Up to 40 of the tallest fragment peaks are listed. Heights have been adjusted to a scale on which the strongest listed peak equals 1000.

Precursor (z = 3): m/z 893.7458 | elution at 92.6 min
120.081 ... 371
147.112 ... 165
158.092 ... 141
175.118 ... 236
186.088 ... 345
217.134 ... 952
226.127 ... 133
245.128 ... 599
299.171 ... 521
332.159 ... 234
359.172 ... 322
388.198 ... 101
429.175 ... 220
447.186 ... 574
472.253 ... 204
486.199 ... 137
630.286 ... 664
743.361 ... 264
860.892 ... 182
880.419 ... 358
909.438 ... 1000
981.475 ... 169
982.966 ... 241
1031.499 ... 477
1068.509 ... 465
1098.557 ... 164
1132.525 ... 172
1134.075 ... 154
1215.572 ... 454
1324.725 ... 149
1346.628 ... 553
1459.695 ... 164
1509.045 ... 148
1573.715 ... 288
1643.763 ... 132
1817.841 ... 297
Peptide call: GNPFSDPFPFNLM[+15.9949]FATHIGPEGDR (confidence 85%); else GNPFSDPFPFNLMFATH[+15.9949]IGPEGDR (confidence 15%)
Matched intensity: 73%; Backbone bonds with an ion: 13 of 23; Precursor neutral mass: 2678.216 Da; Residues whose order the peaks leave open: G1-F4, S5-D6, M13-A15, G19-D23
Annotation, taking the likeliest candidate: 120.081 -> imm F, 158.092 -> y1-17, 175.118 -> y1, 217.134 -> int(PF-28), 245.128 -> int(PF), 332.159 -> int(PFS), 359.172 -> int(NPF), 447.186 -> int(PFSD), 472.253 -> int(PFNL), 486.199 -> b5-17, 630.286 -> y6, 743.361 -> y7, 860.892 -> y15^2, 880.419 -> y8, 909.438 -> y16^2, 981.475 -> y9, 982.966 -> y17^2, 1031.499 -> y18^2, 1132.525 -> y20^2, 1346.628 -> y12, 1459.695 -> y13, 1573.715 -> y14, 1817.841 -> y16

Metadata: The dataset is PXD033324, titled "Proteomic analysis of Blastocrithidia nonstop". Cell pellets lysed in SDT buffer, FASP digestion with trypsin; nanoLC on C18 (100 min gradient) coupled to an Orbitrap Elite, data-dependent top 10 HCD MS/MS. Recorded for this sample: organism: Blastocrithidia nonstop; strain: p57; material: cells; extract: tryptic peptides (FASP). enzyme=trypsin. Spectra were acquired by HCD fragmentation; the instrument was LTQ Orbitrap Elite.